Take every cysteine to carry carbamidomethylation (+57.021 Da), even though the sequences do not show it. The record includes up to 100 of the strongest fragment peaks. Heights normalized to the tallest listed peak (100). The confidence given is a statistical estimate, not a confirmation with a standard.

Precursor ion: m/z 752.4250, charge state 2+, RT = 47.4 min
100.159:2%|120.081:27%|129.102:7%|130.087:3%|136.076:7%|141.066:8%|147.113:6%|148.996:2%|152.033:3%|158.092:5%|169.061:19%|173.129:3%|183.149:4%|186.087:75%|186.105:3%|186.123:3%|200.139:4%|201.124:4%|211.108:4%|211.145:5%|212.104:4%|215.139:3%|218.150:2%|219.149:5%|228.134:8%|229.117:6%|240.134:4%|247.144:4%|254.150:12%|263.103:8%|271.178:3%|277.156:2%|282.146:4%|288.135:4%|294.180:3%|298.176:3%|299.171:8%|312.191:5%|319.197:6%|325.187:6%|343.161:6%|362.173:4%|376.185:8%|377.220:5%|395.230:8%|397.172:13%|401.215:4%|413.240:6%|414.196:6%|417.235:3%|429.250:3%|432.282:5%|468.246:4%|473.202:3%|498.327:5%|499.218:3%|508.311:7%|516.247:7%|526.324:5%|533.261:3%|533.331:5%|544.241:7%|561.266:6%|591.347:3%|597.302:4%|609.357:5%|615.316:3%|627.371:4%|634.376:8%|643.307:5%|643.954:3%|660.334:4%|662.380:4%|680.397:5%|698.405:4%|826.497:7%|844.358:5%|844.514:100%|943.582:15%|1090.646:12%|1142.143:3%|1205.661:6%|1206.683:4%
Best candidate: ANLDFVPLTTLTAK (0.99)
Matched intensity: 73%
Bond coverage: 11 of 13
Species: Salmo salar
Observed mass: 1502.835 Da
Residues the ladder does not order: A1-N2, P7-L8
Identified fragments: 147.113 = y1, 218.150 = y2, 319.197 = y3, 432.282 = y4, 533.331 = y5, 634.376 = y6, 844.514 = y8, 943.582 = y9, 1090.646 = y10, 186.087 = b2, 299.171 = b3, 414.196 = b4, 561.266 = b5, 660.334 = b6, 129.102 = y1-H2O, 130.087 = y1-NH3, 200.139 = y2-H2O, 201.124 = y2-NH3, 826.497 = y8-H2O, 169.061 = b2-NH3, 282.146 = b3-NH3, 397.172 = b4-NH3, 544.241 = b5-NH3, 643.307 = b6-NH3, 158.092 = a2, 271.178 = a3, 183.149 = internal PL-CO, 211.145 = internal PL, 215.139 = internal LT, 219.149 = internal FV-CO, 228.134 = internal NL, 229.117 = internal LD, 247.144 = internal FV, 263.103 = internal DF, 294.180 = internal PLT-H2O, 312.191 = internal PLT, 343.161 = internal NLD, 362.173 = internal DFV, 376.185 = internal LDF, 413.240 = internal PLTT, 417.235 = internal TTLT, 526.324 = internal PLTTL, 627.371 = internal PLTTLT, 120.081 = imm(F)

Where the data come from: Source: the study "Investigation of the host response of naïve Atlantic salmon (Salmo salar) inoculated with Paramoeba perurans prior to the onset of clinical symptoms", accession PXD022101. The sample comes from Salmo salar. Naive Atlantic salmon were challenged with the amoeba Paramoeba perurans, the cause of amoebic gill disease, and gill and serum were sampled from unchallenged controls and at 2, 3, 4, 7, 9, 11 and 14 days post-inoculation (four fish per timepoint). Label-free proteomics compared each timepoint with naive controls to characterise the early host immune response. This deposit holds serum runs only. Sample details: material: blood serum. Proteins were cut into peptides with trypsin. The peptide ions were fragmented by HCD; the mass spectrometer was Q Exactive.